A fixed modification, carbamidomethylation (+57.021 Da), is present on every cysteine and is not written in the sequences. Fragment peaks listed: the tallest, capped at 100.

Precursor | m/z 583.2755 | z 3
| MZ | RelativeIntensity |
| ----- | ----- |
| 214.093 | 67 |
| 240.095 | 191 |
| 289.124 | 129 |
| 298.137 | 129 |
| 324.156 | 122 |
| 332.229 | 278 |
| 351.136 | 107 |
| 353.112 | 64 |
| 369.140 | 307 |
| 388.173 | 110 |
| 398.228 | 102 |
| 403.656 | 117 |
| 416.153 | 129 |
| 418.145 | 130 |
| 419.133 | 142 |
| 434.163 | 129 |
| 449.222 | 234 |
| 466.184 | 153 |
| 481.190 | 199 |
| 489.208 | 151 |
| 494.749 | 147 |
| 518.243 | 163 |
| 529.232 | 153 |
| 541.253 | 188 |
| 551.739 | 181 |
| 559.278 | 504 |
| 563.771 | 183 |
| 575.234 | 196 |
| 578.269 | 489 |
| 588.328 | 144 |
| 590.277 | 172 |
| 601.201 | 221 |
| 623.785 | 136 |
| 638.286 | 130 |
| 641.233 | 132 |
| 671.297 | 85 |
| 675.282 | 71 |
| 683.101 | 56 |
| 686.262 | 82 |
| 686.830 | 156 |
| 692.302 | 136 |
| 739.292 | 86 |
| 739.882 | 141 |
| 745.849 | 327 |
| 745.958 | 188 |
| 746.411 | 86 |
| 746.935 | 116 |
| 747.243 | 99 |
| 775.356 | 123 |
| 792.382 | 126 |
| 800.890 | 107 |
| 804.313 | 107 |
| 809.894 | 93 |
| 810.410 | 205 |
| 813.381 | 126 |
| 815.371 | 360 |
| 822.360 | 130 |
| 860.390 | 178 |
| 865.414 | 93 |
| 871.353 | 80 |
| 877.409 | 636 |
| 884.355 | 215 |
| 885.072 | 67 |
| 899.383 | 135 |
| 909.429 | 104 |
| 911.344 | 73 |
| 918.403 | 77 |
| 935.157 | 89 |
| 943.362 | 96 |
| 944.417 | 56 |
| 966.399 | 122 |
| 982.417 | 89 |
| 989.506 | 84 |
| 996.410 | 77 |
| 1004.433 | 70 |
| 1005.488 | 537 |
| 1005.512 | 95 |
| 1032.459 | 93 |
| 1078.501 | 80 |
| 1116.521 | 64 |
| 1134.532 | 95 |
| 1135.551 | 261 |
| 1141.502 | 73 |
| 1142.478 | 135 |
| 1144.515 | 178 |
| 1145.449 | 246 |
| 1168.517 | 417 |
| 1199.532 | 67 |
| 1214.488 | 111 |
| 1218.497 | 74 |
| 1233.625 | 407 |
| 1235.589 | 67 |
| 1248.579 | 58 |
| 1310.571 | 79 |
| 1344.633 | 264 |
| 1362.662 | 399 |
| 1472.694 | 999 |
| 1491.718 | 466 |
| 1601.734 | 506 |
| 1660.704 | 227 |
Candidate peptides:
#1 EQEQVEKCEQELAK: very high
Mods: only the fixed ones; Chemical formula: C71H118N20O29S; Theoretical neutral mass: 1746.8094 Da; Mass error: -2.7 ppm; Cleavages seen: 8 of 13; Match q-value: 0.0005; Protein's organism: Mus musculus; Neutral mass: 1746.805 Da; Residues whose order the peaks leave open: E3-Q4, C8-E9, Q10-A13
Labelled peaks: 240.10 (b2-H2O), 369.14 (b3-H2O), 494.75 (y8-NH3++), 588.33 (y5), 745.85 (y12++), 800.89 (y13-H2O++), 809.89 (y13++), 860.39 (y7-NH3), 877.41 (y7), 1005.51 (y8), 1116.52 (y9-H2O), 1134.53 (y9), 1142.48 (b9-H2O), 1233.63 (y10), 1344.63 (y11-NH3), 1472.69 (y12-H2O), 1601.73 (b13)

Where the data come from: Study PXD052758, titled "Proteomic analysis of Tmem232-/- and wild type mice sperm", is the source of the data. Sample origin: Mus musculus. The sample: material: sperm from caudal epididymis; time: 8 weeks old; multiplexed genotypes: Tmem232 knockout and wild type. The proteins underwent trypsin digestion. The measurements were made on timsTOF Pro. Peaks come from MaxQuant's processed lists, in which most multiply charged fragments are given as 1+.